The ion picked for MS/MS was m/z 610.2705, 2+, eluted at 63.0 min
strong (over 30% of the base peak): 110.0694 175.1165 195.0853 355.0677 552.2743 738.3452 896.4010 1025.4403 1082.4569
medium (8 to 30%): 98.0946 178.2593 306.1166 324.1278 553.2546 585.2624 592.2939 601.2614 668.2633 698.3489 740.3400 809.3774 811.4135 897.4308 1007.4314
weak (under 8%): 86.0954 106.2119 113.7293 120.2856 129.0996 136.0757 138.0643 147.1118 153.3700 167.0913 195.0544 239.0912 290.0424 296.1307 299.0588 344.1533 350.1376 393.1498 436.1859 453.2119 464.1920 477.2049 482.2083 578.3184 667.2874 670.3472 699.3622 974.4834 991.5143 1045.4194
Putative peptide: HGESAADVYDR (confidence 99%)
Molecular formula: C50H74N16O20
Theoretical neutral mass: 1218.5265 Da
Observed mass: 1218.526 Da
Specificity: one end was not made by the enzyme
Order not shown by the fragments: Y9-D10
Matched peaks: y_1 at 175.12 | y_3 at 453.21 | y_4 at 552.27 | y_5 at 667.29 | y_6 at 738.35 | y_7 at 809.38 | y_8 at 896.40 | y_9 at 1025.44 | y_10 at 1082.46 | b_2 at 195.09 | b_3 at 324.13 | b_5 at 482.21 | b_7 at 668.26 | b_10 at 1045.42 | y_3-NH3 at 436.19 | y_9-H2O at 1007.43 | b_3-H2O at 306.12 | b_4-H2O at 393.15 | b_5-H2O at 464.19 | a_2 at 167.09 | a_3 at 296.13 | prec-H2O++ at 601.26 | imm H at 110.07 | imm Y at 136.08

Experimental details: Sample conditions: organism: Saccharomyces cerevisiae. Proteolysis was carried out with trypsin. The data were collected using HCD fragmentation.